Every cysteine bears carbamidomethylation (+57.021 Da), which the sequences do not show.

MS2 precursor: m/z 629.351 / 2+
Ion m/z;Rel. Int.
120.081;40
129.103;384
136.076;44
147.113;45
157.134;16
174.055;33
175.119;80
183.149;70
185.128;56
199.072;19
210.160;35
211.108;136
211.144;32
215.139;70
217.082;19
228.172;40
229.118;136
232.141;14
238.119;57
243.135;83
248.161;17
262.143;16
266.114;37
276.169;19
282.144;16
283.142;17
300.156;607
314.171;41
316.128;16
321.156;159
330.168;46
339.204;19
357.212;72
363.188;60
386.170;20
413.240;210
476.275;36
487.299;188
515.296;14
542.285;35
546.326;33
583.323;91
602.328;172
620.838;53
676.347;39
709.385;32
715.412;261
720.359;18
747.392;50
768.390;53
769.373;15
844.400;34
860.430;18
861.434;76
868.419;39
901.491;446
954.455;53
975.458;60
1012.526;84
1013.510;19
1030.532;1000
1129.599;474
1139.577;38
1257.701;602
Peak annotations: 175.12 [y1 +R], 487.30 [y4 +NVV], 602.33 [y5 +D], 715.41 [y6 +I], 901.49 [y7 +W], 1030.53 [y8 +E], 1129.60 [y9 +V], 228.17 [b2 +KV], 357.21 [b3 +E], 1012.53 [y8-H2O], 1013.51 [y8-NH3], 210.16 [b2-H2O], 211.14 [b2-NH3], 339.20 [b3-H2O], 868.42 [b7-NH3], 620.84 [p-NH3^2+], 1257.70 [p], 211.11 [int(VE-H2O)], 229.12 [int(VE)], 316.13 [int(EW)]
First choice: KVEWIDNVVR (0.99)
Modified residues: none; Molecular formula: C57H92N16O16; Theoretical neutral mass: 1256.6877 Da; Intensity explained: 57%; Bonds covered: 7 of 9; Neutral mass: 1256.687 Da; Order taken from the database: N7-V9

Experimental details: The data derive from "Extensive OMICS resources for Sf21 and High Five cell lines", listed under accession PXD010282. Species listed for the study: Spodoptera frugiperda and Trichoplusia ni. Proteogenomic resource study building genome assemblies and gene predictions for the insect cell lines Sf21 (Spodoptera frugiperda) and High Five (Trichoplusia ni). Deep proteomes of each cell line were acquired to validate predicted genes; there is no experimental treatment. Sample details: strain: High Five; material: cells; extract: tryptic peptides, high pH reversed-phase prefractionated; method: MaxQuant Andromeda peak list, HCD FTMS. The proteins were cleaved with trypsin. Fragment m/z values are singly charged equivalents where a charge could be assigned, and as recorded otherwise.